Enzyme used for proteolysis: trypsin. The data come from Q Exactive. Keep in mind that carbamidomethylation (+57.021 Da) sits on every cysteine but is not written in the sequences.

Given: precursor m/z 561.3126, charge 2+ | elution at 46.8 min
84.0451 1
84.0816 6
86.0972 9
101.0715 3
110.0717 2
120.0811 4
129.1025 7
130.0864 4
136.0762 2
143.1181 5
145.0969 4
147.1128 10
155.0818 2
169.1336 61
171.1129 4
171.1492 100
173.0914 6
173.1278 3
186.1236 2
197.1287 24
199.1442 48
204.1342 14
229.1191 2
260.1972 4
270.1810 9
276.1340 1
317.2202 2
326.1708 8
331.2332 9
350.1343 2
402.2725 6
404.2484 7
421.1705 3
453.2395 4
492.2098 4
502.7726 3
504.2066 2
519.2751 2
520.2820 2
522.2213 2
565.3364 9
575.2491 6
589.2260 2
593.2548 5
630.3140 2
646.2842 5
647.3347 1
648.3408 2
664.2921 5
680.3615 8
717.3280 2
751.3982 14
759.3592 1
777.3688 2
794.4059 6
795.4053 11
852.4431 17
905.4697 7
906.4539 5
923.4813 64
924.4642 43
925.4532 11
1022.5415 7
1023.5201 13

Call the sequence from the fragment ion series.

Taking the precursor at m/z 561.3126 with its charge of 2+, we get a neutral mass of 1120.611 Da.

y series, C-terminal residue first, counted from water plus a proton (19.018):
y1 147.1128: +128.0950 = K
y2 260.1972: +113.0844 = L/I
y3 331.2332: +71.0360 = A
y4 402.2725: +71.0393 = A
y5 565.3364: +163.0639 = Y
y6 680.3615: +115.0251 = D
y7 751.3982: +71.0367 = A
y8 852.4431: +101.0449 = T
y9 923.4813: +71.0382 = A
y10 1022.5415: +99.0602 = V
Subtracting the last y ion from MH+: 99.08 = V

b series (read from the N-terminus; start 1.007, a proton):
b2 199.1442: +198.1369 = a gap consistent with V + V
b3 270.1810: +71.0368 = A

Record: peptide VVATADYAALK, matched; mass 1120.613 Da, calculated. The ladders do not distinguish L from I.

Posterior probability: 99%
Ions assigned: 84.0816 [imm K-NH3] | 86.0972 [imm L/I] | 129.1025 [y1-H2O] | 130.0864 [y1-NH3] | 136.0762 [imm Y] | 143.1181 [internal VA-CO] | 145.0969 [internal AT-CO] | 147.1128 [y1] | 155.0818 [internal AT-H2O] | 171.1129 [internal VA] | 171.1492 [a2] | 173.0914 [internal AT] | 199.1442 [b2] | 260.1972 [y2] | 270.1810 [b3] | 331.2332 [y3] | 350.1343 [internal ADY] | 402.2725 [y4] | 421.1705 [internal ADYA] | 453.2395 [y9-H2O++] | 502.7726 [y10-H2O++] | 565.3364 [y5] | 680.3615 [y6] | 751.3982 [y7] | 852.4431 [y8] | 905.4697 [y9-H2O] | 906.4539 [y9-NH3] | 923.4813 [y9] | 1022.5415 [y10]